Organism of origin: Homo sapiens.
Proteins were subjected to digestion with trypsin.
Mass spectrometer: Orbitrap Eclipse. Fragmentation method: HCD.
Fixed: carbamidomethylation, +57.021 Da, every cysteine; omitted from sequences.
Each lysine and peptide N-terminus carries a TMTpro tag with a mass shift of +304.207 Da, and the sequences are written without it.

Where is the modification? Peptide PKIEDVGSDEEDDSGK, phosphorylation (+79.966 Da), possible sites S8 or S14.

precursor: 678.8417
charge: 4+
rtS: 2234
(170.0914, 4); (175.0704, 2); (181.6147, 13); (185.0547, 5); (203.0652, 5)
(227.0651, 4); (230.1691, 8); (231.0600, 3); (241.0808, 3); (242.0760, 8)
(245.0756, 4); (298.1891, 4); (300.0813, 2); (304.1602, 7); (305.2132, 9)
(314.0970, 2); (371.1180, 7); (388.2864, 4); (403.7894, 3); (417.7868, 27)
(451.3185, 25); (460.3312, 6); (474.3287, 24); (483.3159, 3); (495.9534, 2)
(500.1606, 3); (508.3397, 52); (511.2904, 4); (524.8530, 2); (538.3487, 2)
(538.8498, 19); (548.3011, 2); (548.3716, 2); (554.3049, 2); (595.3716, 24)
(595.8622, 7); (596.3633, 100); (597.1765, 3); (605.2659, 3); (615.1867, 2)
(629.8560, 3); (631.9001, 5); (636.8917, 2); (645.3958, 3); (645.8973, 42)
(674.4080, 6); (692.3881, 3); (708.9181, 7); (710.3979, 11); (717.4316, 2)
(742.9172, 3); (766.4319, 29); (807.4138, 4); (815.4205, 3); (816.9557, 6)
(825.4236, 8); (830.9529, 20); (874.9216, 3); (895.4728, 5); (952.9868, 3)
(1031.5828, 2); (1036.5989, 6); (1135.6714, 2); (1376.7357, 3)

Checked against y3+ at 595.3716, y4+ at 710.3979 and y5+ at 825.4236: S8 fits, no fit for S14. S8 is the modified position, so the peptide reads PKIEDVGS[Phospho]DEEDDSGK.

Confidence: 0.99
Assignments: 596.3633 [b5++], 508.3397 [y2+], 645.8973 [b6++], 766.4319 [b9-H3PO4++], 417.7868 [b2++], 451.3185 [y1+], 474.3287 [b3++], 595.3716 [y3+], 830.9529 [b10-H3PO4++], 538.8498 [b4++], 710.3979 [y4+], 305.2132 [cleaved tag], 825.4236 [y5+], 708.9181 [b8-H3PO4++], 674.4080 [b7++], 895.4728 [b11-H3PO4++], 185.0547 [int DS-H2O], 203.0652 [int DS], 227.0651 [int ED-H2O], 245.0756 [int ED], 807.4138 [y5-H2O+], 298.1891 [y3++], 231.0600 [int DD], 692.3881 [y4-H2O+], 952.9868 [b12-H3PO4++], 815.4205 [b9++], 175.0704 [int DS-CO], 636.8917 [b6-H2O++]